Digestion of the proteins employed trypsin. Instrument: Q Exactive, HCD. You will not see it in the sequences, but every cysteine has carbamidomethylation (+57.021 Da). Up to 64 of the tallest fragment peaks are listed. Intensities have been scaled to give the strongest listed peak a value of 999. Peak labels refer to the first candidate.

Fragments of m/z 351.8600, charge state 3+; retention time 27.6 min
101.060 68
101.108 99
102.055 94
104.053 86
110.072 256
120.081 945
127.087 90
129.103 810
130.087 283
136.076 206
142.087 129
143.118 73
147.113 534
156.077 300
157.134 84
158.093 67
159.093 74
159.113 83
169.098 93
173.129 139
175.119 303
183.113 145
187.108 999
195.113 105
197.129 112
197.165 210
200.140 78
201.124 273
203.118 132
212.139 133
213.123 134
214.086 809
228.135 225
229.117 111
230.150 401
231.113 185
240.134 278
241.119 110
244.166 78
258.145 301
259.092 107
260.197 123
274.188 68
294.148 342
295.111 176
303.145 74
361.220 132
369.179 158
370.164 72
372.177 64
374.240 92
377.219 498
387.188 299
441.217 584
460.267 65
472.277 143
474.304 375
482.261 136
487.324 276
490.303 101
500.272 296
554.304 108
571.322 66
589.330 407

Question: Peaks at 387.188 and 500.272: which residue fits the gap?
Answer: Gap of 113.084 observed, consistent with residue mass 113.084 for leucine or isoleucine (L/I).

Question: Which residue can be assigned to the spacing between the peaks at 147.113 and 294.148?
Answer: Here the gap is 147.035, a match for methionine (M) with oxidation with its residue mass of 147.035.

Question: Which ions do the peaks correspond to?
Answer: 101.108 a(1); 102.055 imm(E); 104.053 imm(M); 120.081 imm(F); 129.103 y(1)-H2O; 130.087 y(1)-NH3; 147.113 y(1); 230.150 a(2); 240.134 b(2)-H2O; 241.119 b(2)-NH3; 258.145 b(2); 294.148 y(2); 369.179 b(3)-H2O; 370.164 b(3)-NH3; 372.177 int. EEL; 377.219 y(3)-CH4SO; 387.188 b(3); 441.217 y(3); 472.277 a(4); 482.261 b(4)-H2O; 490.303 y(4)-CH4SO; 500.272 b(4); 554.304 y(4)

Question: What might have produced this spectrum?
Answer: KEELLFM(+15.99)K - almost certain

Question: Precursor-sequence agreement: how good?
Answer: Calculation gives m/z 351.8598, hence an error of +0.5 ppm.

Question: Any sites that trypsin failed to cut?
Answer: missed=1; after K1.

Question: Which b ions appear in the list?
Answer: b2, b3 and b4.